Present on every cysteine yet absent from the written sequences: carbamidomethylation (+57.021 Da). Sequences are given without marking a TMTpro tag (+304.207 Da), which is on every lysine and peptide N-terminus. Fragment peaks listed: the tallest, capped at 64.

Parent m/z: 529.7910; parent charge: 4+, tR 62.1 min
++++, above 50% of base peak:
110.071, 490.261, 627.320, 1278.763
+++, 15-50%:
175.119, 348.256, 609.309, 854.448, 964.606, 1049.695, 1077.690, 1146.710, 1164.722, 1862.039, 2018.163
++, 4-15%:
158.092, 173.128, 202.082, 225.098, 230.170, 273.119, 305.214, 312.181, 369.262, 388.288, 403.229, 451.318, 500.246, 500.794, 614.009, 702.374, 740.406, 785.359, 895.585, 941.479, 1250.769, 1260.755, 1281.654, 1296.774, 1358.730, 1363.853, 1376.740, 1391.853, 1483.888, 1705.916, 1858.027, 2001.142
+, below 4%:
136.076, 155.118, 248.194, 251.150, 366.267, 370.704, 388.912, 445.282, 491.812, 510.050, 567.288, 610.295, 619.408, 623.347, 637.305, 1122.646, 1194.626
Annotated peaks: 110.071 is imm. H, 158.092 is y(1)-NH3, 175.119 is y(1), 202.082 is internal-SN, 225.098 is internal-HS, 251.150 is internal-LH, 273.119 is y(2)-NH3, 305.214 is cleaved tag, 369.262 is b(1)++, 370.704 is y(6)++, 403.229 is y(3), 490.261 is y(4), 609.309 is y(5)-H2O, 610.295 is y(5)-NH3, 627.320 is y(5), 740.406 is y(6), 854.448 is y(7), 895.585 is b(3), 941.479 is y(8), 964.606 is b(4)-H3PO4, 1077.690 is b(5)-H3PO4, 1164.722 is b(6)-H3PO4, 1194.626 is y(11)-H3PO4, 1278.763 is b(7)-H3PO4, 1281.654 is y(12)-H3PO4, 1358.730 is b(7)-H2O, 1376.740 is b(7), 1391.853 is b(8)-H3PO4
Candidates:
1. KSAS[Phospho]LSNLHSLDR (90%)
2. KSASLS[Phospho]NLHSLDR (5%)
Formula: C75[13C]14H153N22[15N]4O30P
Precursor mass error: +0.7 ppm
Bond coverage: 9 of 12
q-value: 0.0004

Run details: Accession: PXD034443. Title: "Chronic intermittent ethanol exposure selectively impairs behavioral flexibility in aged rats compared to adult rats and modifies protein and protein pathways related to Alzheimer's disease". The sample comes from Rattus norvegicus. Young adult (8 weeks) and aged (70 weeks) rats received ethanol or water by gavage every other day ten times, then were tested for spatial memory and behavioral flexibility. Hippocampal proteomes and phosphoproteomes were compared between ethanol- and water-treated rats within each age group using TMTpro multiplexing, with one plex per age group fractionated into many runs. Digestion: trypsin. The peptides were measured on Q Exactive HF.